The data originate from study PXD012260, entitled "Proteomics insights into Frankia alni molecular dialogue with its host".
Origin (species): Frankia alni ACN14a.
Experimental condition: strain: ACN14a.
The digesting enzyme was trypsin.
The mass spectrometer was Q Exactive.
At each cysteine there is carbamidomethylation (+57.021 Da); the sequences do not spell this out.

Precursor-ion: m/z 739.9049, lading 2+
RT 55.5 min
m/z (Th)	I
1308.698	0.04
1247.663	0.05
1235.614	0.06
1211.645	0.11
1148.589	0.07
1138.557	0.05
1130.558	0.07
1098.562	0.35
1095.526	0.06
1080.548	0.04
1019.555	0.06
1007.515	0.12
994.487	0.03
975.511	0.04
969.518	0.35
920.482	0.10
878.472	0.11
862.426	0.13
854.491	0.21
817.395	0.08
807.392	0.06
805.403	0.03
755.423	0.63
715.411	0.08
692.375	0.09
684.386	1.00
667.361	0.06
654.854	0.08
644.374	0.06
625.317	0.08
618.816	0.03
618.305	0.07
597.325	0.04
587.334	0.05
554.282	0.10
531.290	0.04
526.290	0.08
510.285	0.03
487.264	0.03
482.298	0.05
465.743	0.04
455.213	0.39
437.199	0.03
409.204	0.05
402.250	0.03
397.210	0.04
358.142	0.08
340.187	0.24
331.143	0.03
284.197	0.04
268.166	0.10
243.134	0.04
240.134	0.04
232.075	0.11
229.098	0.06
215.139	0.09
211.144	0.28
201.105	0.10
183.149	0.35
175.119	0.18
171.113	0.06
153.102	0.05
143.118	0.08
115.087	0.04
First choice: GLPLEDVAPPAMLR [secure, 99%]
Mods: none; Elemental formula: C66H111N17O19S; Theoretical neutral mass: 1477.7963 Da; Mass error: -0.7 ppm; Explained intensity: 68%; Backbone bonds with an ion: 9 of 13; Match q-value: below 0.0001; From protein: Small ribosomal subunit protein uS5 (rpsE, Q0RRQ4); Organism: Frankia alni; Residues the ladder does not order: G1-L2, P10-L13
Fragment ions:
  175.12 y1
  587.33 y5
  684.39 y6
  755.42 y7
  854.49 y8
  969.52 y9
  1098.56 y10
  1211.65 y11
  1308.70 y12
  654.85 y12++
  171.11 b2
  268.17 b3
  625.32 b6
  667.36 y6-NH3
  1080.55 y10-H2O
  597.33 y11-H2O++
  153.10 b2-H2O
  143.12 a2
  183.15 internal-LP-CO
  211.14 internal-LP
  215.14 internal-LE-CO
  243.13 internal-LE
  340.19 internal-PLE
  455.21 internal-PLED
  554.28 internal-PLEDV